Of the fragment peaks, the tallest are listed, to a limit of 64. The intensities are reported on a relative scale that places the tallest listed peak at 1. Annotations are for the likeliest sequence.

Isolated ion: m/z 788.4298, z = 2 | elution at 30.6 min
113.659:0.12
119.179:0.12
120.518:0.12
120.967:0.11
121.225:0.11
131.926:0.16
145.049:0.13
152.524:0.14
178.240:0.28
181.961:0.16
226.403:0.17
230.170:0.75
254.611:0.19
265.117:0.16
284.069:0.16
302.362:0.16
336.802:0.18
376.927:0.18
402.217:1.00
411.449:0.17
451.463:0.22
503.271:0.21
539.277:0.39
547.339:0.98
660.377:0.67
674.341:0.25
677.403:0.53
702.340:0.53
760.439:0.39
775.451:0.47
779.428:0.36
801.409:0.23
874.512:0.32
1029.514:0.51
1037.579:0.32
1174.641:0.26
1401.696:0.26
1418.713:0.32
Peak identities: 547.34 is y3 +GNK(tmt); 775.45 is y5 +LN(deam); 874.51 is y6 +V; 1037.58 is y7 +Y; 1174.64 is y8 +H; 402.22 is b2 +(tmt)-GD; 539.28 is b3 +H; 702.34 is b4 +Y; 801.41 is b5 +V; 1029.51 is b7 +LN(deam); 674.34 is a4; 779.43 is precursor-H2O++; 230.17 is whole tag
Leading candidate: (tmt)-GDHYVLN(deam)GNK(tmt) - confident
PTMs: a TMT 6/10/11-plex tag on the N-terminus, deamidation on N7 and a TMT 6/10/11-plex tag on K10
Elemental formula: C64[13C]8H112N16[15N]2O21
Error: -0.5 ppm
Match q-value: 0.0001
Protein's organism: Felis catus
Observed mass: 1574.845 Da
Order taken from the database: G1-D2, L6-N7, G8-K10

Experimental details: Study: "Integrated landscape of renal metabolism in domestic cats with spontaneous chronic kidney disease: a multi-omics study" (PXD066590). Organism: Felis catus. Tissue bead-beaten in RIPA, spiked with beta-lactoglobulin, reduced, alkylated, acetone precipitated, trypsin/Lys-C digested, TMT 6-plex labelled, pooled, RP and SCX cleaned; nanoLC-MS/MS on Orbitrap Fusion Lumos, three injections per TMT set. Sample details: material: kidney cortex. Enzyme: trypsin. Acquired on Orbitrap Fusion Lumos.